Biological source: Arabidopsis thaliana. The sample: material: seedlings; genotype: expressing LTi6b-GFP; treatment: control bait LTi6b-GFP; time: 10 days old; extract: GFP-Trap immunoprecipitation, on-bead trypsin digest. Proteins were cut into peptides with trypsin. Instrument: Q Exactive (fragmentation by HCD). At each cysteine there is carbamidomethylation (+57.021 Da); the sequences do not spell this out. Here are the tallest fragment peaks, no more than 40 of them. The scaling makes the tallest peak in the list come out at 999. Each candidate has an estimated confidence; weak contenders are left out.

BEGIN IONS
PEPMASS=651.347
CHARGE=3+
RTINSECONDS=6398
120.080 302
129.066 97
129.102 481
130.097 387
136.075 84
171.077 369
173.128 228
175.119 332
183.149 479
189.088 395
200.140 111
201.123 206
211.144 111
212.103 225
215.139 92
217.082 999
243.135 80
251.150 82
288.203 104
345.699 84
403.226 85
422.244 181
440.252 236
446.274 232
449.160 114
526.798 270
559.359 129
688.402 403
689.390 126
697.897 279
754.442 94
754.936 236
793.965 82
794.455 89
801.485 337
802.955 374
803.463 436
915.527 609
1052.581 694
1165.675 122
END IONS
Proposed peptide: TDMPLGTAIHNIEITLGR
Reliability: confident, 99%
Next best: none close
Molecular formula: C84H142N24O27S
Calculated monoisotopic mass: 1951.0197 Da
Explained intensity: 68%
Backbone bonds with an ion: 12 of 17
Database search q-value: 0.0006
Protein: Large ribosomal subunit protein uL2cz/uL2cy (rpl2-A, P56791)
Position in protein: 131-148
Termini: one end was not made by the enzyme
Stretches of unproven order: T1-D2, G6-A8, T15-G17
What each peak is:
175.119 y(1)
183.149 internal PL-28
189.088 a(2)
211.144 internal PL
215.139 internal IT
217.082 b(2)
243.135 internal IE
251.150 internal IH
440.252 internal PLGTA
446.274 y(4)
526.798 y(9)^2
559.359 y(5)
688.402 y(6)
689.390 y(13)-17^2
697.897 y(13)^2
754.442 y(14)^2
793.965 y(15)-18^2
794.455 y(15)-17^2
801.485 y(7)
802.955 y(15)^2
803.463 y(15)^2+i
915.527 y(8)
1052.581 y(9)
1165.675 y(10)